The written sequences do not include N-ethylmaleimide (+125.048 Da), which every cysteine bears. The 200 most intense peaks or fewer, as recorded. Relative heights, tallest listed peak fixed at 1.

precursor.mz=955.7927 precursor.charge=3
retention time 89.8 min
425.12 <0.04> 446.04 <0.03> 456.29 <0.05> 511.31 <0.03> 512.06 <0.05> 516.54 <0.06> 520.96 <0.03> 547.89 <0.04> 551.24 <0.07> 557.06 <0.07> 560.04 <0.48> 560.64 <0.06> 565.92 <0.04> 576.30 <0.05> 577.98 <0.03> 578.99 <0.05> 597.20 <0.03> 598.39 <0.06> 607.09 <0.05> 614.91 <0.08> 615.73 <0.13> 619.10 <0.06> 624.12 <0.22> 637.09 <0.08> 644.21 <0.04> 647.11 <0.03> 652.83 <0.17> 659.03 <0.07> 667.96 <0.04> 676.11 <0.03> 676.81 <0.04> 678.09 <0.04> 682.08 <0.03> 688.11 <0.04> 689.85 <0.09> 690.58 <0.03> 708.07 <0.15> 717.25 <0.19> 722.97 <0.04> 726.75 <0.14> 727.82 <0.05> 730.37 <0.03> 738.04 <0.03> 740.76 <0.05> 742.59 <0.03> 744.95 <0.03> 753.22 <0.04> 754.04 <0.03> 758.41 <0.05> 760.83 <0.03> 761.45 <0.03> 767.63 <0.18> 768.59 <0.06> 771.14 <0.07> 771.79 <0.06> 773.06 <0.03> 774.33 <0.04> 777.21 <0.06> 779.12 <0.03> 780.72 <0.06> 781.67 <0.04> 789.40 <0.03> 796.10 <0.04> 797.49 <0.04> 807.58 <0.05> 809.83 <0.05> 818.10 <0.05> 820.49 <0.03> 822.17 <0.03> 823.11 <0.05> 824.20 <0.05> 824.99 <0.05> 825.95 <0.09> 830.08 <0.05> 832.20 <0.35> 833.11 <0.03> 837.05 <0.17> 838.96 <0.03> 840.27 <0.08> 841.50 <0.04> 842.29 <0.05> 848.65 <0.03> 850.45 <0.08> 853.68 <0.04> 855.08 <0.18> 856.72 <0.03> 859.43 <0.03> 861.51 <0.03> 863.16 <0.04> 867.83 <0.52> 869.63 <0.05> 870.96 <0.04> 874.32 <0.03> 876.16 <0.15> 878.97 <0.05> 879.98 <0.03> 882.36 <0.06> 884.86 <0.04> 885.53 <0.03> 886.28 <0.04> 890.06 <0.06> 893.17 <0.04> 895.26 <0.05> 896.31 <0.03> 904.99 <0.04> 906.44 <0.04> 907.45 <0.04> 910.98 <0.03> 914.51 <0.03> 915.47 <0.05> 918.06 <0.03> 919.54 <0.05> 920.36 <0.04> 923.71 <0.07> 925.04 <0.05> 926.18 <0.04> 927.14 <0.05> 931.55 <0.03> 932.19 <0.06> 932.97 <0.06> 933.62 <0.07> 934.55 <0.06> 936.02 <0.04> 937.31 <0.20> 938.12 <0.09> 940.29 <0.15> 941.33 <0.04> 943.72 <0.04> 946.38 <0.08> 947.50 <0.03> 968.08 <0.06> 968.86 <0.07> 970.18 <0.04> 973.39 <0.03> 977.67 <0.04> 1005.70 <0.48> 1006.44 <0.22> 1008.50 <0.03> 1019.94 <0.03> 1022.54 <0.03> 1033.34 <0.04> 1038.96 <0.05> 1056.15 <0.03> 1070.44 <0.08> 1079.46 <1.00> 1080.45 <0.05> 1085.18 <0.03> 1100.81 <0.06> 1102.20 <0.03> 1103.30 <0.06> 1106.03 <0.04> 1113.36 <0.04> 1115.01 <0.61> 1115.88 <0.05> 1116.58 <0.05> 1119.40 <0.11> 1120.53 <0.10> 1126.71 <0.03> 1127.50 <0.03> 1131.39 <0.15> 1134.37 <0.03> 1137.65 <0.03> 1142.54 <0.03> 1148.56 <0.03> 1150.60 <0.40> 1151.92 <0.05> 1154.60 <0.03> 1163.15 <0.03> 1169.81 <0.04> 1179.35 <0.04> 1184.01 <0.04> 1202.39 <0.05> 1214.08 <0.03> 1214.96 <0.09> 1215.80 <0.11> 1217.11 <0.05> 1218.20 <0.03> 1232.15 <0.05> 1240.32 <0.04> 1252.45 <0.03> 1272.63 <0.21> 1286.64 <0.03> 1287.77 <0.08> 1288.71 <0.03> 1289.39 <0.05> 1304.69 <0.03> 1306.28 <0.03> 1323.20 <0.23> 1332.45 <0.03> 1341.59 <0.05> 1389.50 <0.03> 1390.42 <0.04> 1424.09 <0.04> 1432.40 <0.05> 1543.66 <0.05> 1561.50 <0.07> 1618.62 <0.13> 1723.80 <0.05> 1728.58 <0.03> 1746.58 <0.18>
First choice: GYTDEAAFIYAETEGQPHNTITPIAR [very high, 99%]
Molecular formula: C127H189N33O43
Calculated monoisotopic mass: 2864.3617 Da
Fragment assignments:
1119.40  y10
560.04  y10^2+
624.12  y11^2+
652.83  y12^2+
832.20  y15^2+
867.83  y16^2+
1005.70  y18^2+
1079.46  y19^2+
1115.01  y20^2+
1150.60  y21^2+
1214.96  y22^2+
1272.63  y23^2+
1323.20  y24^2+
637.09  b6
708.07  b7
855.08  b8
1131.39  b10
1202.39  b11
1432.40  b13
1561.50  b14
1618.62  b15
1746.58  b16
717.25  y13^2+ or b13^2+
767.63  y14^2+ or y21^3+
940.29  a9 or y17-18^2+
1120.53  y10 isotope

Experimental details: The sample was digested using trypsin. Instrument: Orbitrap Fusion Lumos, CID. Expect fragment mass errors of up to 0.5 m/z.